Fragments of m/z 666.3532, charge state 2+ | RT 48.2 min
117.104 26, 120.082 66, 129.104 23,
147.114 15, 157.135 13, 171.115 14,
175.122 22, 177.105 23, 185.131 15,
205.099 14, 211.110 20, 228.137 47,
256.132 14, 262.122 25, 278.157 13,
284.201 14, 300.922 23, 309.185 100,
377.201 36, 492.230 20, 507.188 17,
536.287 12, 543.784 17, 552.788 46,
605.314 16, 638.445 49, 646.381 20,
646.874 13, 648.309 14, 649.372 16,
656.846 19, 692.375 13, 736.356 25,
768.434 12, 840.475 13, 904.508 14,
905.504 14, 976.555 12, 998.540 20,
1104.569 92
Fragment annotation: 175.12 [y1], 377.20 [y3], 492.23 [y4], 605.31 [y5], 736.36 [y6], 1104.57 [y10], 552.79 [y10(2+)], 228.14 [b2], 840.48 [b8], 543.78 [y10-H2O(2+)], 211.11 [b2-NH3], 256.13 [internal PGT]
Peptide call: VQPGTIMLN[Deamidated]MAR, probability 0.99
Mods: deamidation on N9; Elemental formula: C56H98N16O17S2; Calculated monoisotopic mass: 1330.6737 Da; Explained intensity: 37%; Backbone bonds with an ion: 6 of 11; Neutral mass: 1330.692 Da; Residues the ladder does not order: V1-Q2, P3-I6, M10-A11

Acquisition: The sample: material: bacterial cells; medium: meat simulation medium; time: exponential growth phase. The peptides result from digestion with trypsin. Peptides were fragmented with HCD and the spectra were recorded on Q Exactive HF-X.